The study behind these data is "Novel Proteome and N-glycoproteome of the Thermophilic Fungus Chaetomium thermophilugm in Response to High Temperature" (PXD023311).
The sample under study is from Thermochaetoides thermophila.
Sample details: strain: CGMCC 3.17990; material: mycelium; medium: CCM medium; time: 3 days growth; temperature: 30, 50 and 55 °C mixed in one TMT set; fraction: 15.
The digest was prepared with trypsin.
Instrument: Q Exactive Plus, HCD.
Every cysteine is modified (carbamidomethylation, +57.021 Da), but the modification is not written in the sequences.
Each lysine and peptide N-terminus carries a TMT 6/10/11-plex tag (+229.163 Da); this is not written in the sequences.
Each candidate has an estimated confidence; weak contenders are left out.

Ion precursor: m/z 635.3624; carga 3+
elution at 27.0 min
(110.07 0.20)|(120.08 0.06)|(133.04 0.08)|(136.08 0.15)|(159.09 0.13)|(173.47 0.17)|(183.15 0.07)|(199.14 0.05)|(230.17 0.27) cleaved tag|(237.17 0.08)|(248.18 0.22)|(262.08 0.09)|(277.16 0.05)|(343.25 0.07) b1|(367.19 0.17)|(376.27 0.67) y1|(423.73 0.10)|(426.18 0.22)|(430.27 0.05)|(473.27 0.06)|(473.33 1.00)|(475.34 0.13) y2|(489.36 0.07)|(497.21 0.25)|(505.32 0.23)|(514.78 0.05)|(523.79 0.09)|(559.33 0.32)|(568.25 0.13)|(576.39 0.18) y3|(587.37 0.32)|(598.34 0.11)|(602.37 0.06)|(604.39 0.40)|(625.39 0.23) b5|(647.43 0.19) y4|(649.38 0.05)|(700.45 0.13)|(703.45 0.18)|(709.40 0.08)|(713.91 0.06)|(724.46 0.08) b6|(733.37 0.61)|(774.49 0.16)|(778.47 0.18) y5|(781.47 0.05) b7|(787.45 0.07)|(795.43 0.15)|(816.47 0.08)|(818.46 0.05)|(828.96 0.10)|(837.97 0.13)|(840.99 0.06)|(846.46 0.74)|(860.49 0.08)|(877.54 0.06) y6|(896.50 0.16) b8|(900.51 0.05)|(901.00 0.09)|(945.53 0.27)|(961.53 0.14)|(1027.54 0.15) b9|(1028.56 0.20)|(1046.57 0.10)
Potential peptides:
1. LPAGGVGDMVMATVK | confident
Modified residues: only the fixed ones
Calculated mass: 1903.0677 Da
Error: -1.2 ppm
Bonds covered: 11 of 14
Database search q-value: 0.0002
Protein match: 60S ribosomal protein l23-like protein (CTHT_0074440, G0SI44)
Species: Chaetomium thermophilum
Precursor neutral mass: 1903.065 Da